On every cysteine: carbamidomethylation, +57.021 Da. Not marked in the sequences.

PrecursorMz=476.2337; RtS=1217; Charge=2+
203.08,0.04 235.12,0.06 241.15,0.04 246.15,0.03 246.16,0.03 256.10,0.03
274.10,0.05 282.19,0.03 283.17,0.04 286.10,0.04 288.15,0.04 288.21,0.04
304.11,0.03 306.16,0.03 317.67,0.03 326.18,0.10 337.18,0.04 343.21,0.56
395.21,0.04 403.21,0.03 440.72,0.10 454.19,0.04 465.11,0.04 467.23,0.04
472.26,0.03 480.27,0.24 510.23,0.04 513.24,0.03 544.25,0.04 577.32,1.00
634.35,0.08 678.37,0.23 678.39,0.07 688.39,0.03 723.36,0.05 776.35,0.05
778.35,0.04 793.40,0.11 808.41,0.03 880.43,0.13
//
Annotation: 343.21 -> y3, 480.27 -> y4, 577.32 -> y5, 678.37 -> y6, 793.40 -> y7, 880.43 -> y8, 440.72 -> y8^2, 274.10 -> b3, 326.18 -> y3-NH3, 256.10 -> b3-H2O, 454.19 -> b5-H2O, 467.23 -> precursor-H2O^2, 286.10 -> internal-SDT-H2O, 304.11 -> internal-SDT, 306.16 -> internal-HPA
Suggested sequence: ASDTPHPAR, 99%
Formula: C39H62N14O14 | Calculated mass: 950.4570 Da | Error: -4.4 ppm | Cleavages seen: 6 of 8 | Protein: Beta-galactosidase (lacZ, Q8X685) | Protein's organism: Escherichia coli | Cleavage: one end was not made by the enzyme | Residues the ladder does not order: P7-R9

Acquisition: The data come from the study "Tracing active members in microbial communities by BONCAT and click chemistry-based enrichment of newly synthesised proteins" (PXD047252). The study's record names Saccharomyces cerevisiae and Escherichia coli str. K-12 substr. W3110. The sample: extract: newly synthesised protein eluate (amino acid-blocked streptavidin beads). The protein sample was treated with trypsin for digestion. The experiment used Bruker Daltonics timsTOF series as its mass spectrometer.